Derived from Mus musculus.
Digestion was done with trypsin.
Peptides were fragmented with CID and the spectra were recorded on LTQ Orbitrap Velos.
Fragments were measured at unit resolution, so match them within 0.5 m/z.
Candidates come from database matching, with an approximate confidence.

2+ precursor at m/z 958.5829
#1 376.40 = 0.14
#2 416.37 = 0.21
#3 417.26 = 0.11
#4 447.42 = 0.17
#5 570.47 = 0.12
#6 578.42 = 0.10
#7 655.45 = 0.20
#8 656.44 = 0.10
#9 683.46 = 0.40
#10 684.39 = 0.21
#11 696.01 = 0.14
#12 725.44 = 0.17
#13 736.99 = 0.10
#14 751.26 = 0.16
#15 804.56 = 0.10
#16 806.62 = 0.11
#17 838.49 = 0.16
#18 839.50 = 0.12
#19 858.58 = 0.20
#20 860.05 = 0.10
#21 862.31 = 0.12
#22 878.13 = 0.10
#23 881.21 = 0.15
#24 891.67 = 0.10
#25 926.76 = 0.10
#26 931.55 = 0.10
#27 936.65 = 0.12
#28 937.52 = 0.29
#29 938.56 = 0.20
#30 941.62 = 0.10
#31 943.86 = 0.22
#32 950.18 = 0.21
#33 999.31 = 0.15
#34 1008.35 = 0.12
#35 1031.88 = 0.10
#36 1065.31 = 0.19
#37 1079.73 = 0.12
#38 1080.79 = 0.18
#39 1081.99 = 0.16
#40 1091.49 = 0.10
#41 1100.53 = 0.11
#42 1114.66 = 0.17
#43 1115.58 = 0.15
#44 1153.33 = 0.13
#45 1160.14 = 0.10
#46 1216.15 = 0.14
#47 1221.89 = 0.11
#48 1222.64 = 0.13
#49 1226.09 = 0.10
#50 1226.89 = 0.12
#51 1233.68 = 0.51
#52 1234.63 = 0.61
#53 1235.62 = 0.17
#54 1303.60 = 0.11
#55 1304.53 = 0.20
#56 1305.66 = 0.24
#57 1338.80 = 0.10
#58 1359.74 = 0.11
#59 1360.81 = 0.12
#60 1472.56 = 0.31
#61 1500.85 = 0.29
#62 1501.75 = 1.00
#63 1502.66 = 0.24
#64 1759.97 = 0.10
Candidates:
1) (+229.16)-SVPGLPQAVFLMAK(+229.16) (99%)
Molecular formula: C84[13C]8H152N18[15N]2O21S
Error: +7.4 ppm
Intensity explained: 27%
Bonds covered: 8 of 13
Precursor neutral mass: 1915.151 Da
Order not shown by the fragments: S1-V2, P3-G4, P6-A8, F10-L11
Marked peaks:
- y1 +K(+229.16), 376.40
- y2 +A, 447.42
- y3 +M, 578.42
- y5 +FL, 838.49
- y6 +V, 937.52
- y9 +PQA, 1233.68
- y12 +PGL, 1500.85
- b2 +(+229.16)-SV, 416.37
- b4 +PG, 570.47
- b5 +L, 683.46
- b11, 1338.80
- a5, 655.45
- b5 isotope, 684.39
- y6 isotope, 938.56